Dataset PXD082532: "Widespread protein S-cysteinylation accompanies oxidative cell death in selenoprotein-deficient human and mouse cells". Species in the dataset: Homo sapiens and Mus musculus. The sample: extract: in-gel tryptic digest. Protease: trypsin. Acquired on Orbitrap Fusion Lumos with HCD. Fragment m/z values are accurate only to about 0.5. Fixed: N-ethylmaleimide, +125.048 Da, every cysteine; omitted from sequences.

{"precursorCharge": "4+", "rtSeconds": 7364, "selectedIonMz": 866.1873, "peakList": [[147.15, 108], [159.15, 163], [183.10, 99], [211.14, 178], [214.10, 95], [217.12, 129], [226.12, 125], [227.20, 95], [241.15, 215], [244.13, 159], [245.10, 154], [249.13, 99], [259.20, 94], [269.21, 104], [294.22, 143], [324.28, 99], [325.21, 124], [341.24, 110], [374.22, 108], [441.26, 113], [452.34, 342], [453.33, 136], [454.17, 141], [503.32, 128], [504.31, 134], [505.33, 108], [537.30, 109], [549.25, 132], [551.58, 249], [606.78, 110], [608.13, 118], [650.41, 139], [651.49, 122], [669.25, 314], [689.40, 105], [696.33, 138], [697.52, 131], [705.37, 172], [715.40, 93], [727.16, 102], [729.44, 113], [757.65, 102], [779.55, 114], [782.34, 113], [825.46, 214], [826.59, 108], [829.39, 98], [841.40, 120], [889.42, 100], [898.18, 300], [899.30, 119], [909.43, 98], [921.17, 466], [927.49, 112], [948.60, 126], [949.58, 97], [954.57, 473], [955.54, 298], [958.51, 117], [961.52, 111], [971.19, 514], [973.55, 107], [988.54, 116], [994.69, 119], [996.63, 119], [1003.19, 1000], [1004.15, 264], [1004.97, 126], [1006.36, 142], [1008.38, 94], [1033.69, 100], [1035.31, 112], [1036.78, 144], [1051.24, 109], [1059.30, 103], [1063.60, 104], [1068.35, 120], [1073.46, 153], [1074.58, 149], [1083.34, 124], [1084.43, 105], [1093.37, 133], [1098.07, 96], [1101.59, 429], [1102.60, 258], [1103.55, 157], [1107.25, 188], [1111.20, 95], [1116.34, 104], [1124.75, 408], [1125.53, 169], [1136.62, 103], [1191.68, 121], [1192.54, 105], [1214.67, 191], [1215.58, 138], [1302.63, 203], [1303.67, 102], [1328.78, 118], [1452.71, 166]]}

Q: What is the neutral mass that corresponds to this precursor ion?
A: Evaluating 4 × (m/z − 1.00728) gives 3460.720 Da.

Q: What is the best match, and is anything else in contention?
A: KPLIPFEEFINEPLNEVLEM(+15.99)DKDYTFFK, high, 99%

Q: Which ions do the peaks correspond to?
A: y16++ (1003.19), b8+ or y15++ (954.57), b9+ (1101.59), y18++ (1124.75), b4+ (452.34), y16+++ (669.25), y14++ (898.18), b9+ isotope (1102.60), b7+ (825.46), b10+ (1214.67), y5+ (705.37), y11+ (1452.71), y2+ (294.22), b10+ isotope (1215.58), b4+ isotope (453.33), y7+ (948.60), b2+ (226.12), b11+ (1328.78), y3+ (441.26), b12++ (729.44), y1+ (147.15), b7+ isotope (826.59), y8+ (1063.60), y7+ isotope (949.58)

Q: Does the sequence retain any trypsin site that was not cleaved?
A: 1, C-terminal to K22.

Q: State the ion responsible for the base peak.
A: m/z 1003.19 = y16++; the last 16 residues (PLNEVLEMDKDYTFFK), charge 2+.